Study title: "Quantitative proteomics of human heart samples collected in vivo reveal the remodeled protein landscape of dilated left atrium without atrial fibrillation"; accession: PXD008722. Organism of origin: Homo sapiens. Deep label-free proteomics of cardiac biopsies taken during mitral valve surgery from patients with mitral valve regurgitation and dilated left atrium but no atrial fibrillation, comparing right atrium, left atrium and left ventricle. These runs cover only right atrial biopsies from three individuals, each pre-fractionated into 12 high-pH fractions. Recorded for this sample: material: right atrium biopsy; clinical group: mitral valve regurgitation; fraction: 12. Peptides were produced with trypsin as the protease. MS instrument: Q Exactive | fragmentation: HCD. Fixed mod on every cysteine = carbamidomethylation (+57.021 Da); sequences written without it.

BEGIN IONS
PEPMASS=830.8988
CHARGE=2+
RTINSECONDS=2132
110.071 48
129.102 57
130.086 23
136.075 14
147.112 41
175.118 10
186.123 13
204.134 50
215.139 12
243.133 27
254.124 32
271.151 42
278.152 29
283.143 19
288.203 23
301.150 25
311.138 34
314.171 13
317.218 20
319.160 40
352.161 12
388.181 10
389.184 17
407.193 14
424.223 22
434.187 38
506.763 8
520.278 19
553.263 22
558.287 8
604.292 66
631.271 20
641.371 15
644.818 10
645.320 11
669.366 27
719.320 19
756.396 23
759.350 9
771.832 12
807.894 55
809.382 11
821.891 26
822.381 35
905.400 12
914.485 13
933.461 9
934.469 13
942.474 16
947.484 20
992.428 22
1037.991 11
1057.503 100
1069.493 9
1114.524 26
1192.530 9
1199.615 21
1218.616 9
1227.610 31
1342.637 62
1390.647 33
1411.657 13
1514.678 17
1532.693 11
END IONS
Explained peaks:
147.11 → y1
204.13 → y2
319.16 → y3
434.19 → y4
604.29 → y6
719.32 → y7
905.40 → y8
992.43 → y9
553.26 → y10++
1390.65 → y13
271.15 → b2
669.37 → b6
756.40 → b7
942.47 → b8
1057.50 → b9
1114.52 → b10
1227.61 → b11
1342.64 → b12
1514.68 → b14
129.10 → y1-H2O
130.09 → y1-NH3
186.12 → y2-H2O
301.15 → y3-H2O
254.12 → b2-NH3
641.37 → a6
914.49 → a8
1199.62 → a11
821.89 → prec-H2O++
822.38 → prec-NH3++
Proposed peptide: NRPTSISWDGLDS[Formyl]GK (highly likely)
Formula: C70H109N21O26; Cleavages seen: 11 of 14; Source protein: Phosphatidylethanolamine-binding protein 1 (PEBP1, P30086)